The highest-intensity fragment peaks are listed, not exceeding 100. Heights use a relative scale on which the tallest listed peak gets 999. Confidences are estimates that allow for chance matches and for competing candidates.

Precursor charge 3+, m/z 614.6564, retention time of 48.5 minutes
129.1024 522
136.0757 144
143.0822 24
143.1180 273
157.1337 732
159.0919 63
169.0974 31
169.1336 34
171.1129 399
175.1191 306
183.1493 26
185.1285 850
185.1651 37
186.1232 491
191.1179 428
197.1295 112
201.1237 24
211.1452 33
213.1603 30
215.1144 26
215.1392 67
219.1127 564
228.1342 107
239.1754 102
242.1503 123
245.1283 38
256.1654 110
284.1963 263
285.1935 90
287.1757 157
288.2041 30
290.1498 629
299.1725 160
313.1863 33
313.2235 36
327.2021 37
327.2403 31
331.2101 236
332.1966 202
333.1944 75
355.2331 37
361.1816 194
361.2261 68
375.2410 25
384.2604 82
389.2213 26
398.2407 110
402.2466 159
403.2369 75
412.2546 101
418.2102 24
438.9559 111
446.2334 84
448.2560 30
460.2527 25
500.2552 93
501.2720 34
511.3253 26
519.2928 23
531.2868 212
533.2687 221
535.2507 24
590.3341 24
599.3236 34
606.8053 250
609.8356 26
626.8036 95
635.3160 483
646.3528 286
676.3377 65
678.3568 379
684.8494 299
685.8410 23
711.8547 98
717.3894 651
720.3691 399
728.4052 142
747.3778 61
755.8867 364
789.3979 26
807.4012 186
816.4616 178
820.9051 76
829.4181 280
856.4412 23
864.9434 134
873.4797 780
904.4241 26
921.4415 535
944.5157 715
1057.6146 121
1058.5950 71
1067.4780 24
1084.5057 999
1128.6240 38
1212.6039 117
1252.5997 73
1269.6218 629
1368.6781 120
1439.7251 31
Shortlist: {"IAFAAVGKYNEFENLR": "99%"}
Modified residues: none | Chemical formula: C85H128N22O24 | Intensity explained: 64% | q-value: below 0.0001 | Protein match: Proteasome subunit alpha (prcA, Q0RLT6) | Protein's organism: Frankia alni | Observed mass: 1840.947 Da | Stretches of unproven order: none
Assigned peaks: 136.0757: immonium Y; 143.0822: int. AA; 143.1180: int. AV-CO; 157.1337: a2+; 171.1129: int. AV; 175.1191: y1+; 185.1285: b2+; 186.1232: int. GK; 191.1179: int. AF-CO; 219.1127: int. AF; 228.1342: int. NL; 242.1503: int. AAV; 285.1935: int. VGK; 288.2041: y2+; 290.1498: int. AFA; 299.1725: int. AAVG; 332.1966: b3+; 375.2410: a4+; 389.2213: int. FAAV; 402.2466: y3+; 403.2369: b4+; 448.2560: int. VGKY; 531.2868: y4+; 535.2507: int. KYNE; 606.8053: y9++; 626.8036: y10-NH3++; 635.3160: y10++; 676.3377: y11-NH3++; 678.3568: y5+; 684.8494: y11++; 711.8547: b13-H2O++; 720.3691: y12++; 747.3778: y13-NH3++; 755.8867: y13++; 807.4012: y6+; 820.9051: y14-NH3++; 829.4181: y14++; 864.9434: y15++; 904.4241: y7-NH3+; 921.4415: y7+; 1067.4780: y8-NH3+; 1084.5057: y8+; 1212.6039: y9+; 1252.5997: y10-NH3+; 1269.6218: y10+; 1439.7251: y12+

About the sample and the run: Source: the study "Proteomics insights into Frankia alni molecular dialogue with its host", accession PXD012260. Sample source (organism): Frankia alni ACN14a. Recorded for this sample: strain: ACN14a. Enzyme used for proteolysis: trypsin. Which instrument? Q Exactive.